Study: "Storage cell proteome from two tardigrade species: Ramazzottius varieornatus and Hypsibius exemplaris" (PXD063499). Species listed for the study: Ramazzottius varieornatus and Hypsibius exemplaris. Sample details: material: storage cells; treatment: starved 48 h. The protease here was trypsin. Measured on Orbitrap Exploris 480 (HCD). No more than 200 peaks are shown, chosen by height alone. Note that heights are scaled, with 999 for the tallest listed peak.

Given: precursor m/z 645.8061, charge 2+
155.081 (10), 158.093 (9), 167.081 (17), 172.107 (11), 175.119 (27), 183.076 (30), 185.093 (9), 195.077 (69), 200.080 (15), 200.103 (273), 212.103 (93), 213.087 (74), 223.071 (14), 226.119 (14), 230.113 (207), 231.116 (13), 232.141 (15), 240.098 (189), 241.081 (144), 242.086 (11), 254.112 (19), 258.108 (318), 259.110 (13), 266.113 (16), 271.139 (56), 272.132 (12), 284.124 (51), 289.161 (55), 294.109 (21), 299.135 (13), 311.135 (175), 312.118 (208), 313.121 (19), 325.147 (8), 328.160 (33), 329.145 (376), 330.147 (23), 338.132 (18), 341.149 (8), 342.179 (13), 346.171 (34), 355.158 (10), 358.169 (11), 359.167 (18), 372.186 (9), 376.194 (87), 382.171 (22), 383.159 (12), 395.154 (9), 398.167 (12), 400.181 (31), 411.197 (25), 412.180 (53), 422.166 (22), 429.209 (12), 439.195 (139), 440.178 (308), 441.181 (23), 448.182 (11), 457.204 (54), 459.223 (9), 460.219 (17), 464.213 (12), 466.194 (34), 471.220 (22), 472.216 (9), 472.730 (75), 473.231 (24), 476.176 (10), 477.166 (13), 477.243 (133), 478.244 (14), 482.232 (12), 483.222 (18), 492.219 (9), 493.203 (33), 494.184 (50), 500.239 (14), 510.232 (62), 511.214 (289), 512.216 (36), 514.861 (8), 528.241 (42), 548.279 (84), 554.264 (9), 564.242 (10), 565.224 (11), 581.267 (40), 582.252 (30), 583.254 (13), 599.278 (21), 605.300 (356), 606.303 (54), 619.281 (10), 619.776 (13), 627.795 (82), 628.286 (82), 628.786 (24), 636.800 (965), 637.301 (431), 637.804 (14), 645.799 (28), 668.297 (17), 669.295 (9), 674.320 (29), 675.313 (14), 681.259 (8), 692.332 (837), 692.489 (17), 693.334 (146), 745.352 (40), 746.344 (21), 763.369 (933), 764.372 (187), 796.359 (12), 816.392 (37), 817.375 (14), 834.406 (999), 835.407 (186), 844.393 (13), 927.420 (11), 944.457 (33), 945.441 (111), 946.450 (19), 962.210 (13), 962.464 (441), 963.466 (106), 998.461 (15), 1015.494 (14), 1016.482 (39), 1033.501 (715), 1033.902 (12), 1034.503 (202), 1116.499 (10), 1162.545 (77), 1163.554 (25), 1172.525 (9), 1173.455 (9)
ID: QEAQAASGATSGGR - almost certain
PTMs: none
Formula: C49H83N19O22
Calculated mass: 1289.5960 Da
Cleavages seen: 13 of 13
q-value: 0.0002
Observed mass: 1289.598 Da
Identified fragments: 158.093 y1-NH3, 172.107 AQ-CO internal, 175.119 y1, 200.103 AQ internal, 230.113 a2, 231.116 a2 M+1, 232.141 y2, 240.098 b2-H2O, 241.081 b2-NH3, 242.086 b2-NH3 M+1, 258.108 b2, 259.110 b2 M+1, 271.139 AQA internal, 272.132 y3-NH3, 289.161 y3, 311.135 b3-H2O, 312.118 b3-NH3, 313.121 b3-NH3 M+1, 329.145 b3, 330.147 b3 M+1, 342.179 AQAA internal, 359.167 y4-NH3, 376.194 y4, 400.181 EAQA internal, 429.209 a4, 439.195 b4-H2O, 440.178 b4-NH3, 441.181 b4-NH3 M+1, 457.204 b4, 460.219 y5-NH3, 472.730 y11-H2O^2+, 473.231 y11-H2O^2+ M+1, 477.243 y5, 478.244 y5 M+1, 510.232 b5-H2O, 511.214 b5-NH3, 512.216 b5-NH3 M+1, 528.241 b5, 548.279 y6, 581.267 b6-H2O, 582.252 b6-NH3, 583.254 b6-NH3 M+1, 599.278 b6, 605.300 y7, 606.303 y7 M+1, 636.800 p-H2O^2+, 637.301 p-H2O^2+ M+1, 637.804 p-H2O^2+ M+2, 668.297 b7-H2O, 669.295 b7-H2O M+1, 674.320 y8-H2O, 692.332 y8, 693.334 y8 M+1, 745.352 y9-H2O, 746.344 y9-NH3, 763.369 y9, 764.372 y9 M+1, 796.359 b9-H2O, 816.392 y10-H2O, 817.375 y10-NH3, 834.406 y10, 835.407 y10 M+1, 944.457 y11-H2O, 945.441 y11-NH3, 946.450 y11-NH3 M+1, 962.464 y11, 963.466 y11 M+1, 1015.494 y12-H2O, 1016.482 y12-NH3, 1033.501 y12, 1034.503 y12 M+1, 1116.499 b13, 1162.545 y13, 1163.554 y13 M+1